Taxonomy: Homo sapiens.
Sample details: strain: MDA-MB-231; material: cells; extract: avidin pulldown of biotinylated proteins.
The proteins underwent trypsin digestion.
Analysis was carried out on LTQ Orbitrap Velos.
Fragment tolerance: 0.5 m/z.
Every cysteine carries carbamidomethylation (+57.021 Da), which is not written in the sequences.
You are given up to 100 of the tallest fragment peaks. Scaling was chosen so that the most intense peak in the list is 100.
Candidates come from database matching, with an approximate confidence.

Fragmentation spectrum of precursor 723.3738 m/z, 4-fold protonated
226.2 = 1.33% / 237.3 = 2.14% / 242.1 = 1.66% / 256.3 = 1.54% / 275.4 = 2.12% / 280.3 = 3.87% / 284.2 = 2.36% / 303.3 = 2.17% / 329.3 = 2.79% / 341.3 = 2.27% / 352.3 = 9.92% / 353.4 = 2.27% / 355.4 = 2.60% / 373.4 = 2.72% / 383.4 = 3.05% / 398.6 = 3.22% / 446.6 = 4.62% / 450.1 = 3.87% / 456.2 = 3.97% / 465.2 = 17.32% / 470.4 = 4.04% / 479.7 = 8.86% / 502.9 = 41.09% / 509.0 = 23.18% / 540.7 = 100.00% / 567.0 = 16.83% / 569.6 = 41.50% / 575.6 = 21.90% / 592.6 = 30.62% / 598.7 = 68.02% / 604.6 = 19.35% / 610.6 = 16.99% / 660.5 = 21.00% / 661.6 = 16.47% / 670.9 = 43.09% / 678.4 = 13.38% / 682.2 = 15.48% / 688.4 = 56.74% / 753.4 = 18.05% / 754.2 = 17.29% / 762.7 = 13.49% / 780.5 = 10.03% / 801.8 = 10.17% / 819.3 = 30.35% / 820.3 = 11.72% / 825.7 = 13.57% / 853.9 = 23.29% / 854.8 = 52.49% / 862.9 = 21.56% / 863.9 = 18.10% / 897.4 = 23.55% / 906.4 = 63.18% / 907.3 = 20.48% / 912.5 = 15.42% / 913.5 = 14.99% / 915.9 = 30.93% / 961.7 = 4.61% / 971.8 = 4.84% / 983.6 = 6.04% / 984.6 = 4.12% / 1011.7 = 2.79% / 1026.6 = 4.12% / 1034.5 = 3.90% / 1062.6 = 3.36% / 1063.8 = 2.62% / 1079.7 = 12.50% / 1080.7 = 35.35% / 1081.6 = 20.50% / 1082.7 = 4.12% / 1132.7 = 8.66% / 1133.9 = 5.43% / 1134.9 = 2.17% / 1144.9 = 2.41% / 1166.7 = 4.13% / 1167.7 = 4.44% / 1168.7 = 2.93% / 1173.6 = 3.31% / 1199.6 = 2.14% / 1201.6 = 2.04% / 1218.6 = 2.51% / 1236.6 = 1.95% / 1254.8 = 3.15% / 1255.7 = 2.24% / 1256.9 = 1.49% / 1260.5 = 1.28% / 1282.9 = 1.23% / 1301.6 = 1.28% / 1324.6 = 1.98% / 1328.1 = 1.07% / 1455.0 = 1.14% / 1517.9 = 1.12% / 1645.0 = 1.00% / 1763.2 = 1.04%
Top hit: KPPRPGAPGHLGSLASLSSPADSYN(+0.98)EGVK - moderate
What each peak is: 226.2 b2, 303.3 y3, 479.7 b15 3+, 509.0 b16 3+, 540.7 y10 2+ or b17-H2O 3+, 575.6 b18 3+, 604.6 b19 3+, 660.5 b21 3+, 678.4 y20 3+, 753.4 b16-H2O 2+ or y23 3+, 762.7 b16 2+, 819.3 b17 2+, 862.9 b18 2+, 897.4 b19-H2O 2+ or b19-NH3 2+, 906.4 b19 2+, 912.5 y8, 983.6 y9, 984.6 y9 isotope, 1062.6 y10-H2O, 1063.8 y10-H2O isotope, 1080.7 y10, 1081.6 y10 isotope, 1167.7 y11, 1168.7 y11 isotope